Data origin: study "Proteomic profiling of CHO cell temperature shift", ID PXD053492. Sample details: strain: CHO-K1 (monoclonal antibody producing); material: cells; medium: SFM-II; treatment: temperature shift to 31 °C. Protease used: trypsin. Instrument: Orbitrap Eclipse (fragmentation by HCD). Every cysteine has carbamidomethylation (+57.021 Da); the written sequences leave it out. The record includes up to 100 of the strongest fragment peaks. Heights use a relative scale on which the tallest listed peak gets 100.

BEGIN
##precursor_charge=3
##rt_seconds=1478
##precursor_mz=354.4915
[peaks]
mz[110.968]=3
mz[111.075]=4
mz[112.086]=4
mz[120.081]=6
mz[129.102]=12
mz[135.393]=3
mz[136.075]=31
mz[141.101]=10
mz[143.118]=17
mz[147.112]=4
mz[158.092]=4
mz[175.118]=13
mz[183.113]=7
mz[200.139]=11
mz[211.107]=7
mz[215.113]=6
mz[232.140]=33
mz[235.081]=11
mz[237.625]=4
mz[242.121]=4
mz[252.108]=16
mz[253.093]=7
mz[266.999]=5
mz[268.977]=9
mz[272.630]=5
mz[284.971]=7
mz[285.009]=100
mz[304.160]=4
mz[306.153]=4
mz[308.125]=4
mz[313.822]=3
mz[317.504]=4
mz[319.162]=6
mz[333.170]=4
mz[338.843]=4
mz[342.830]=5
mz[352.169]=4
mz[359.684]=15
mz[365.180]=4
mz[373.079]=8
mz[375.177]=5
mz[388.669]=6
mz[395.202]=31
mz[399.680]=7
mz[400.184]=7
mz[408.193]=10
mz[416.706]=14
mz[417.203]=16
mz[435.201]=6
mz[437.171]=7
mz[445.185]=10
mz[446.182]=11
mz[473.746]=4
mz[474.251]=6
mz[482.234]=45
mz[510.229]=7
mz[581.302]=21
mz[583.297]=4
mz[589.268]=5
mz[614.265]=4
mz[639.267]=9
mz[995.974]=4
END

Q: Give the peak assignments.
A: y1 at 175.12, y2 at 232.14, y3 at 395.20, y4 at 510.23, y5 at 639.27, y6^2 at 388.67, y7^2 at 446.18, y1-NH3 at 158.09, y2-NH3 at 215.11, a2 at 143.12, imm(R-NH3) at 112.09, imm(Y) at 136.08

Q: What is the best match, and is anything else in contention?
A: GLDHEDYGR (very high)

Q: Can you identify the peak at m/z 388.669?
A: Peak at m/z 388.669, assigned y6^2: the last 6 residues (HEDYGR), charge 2+.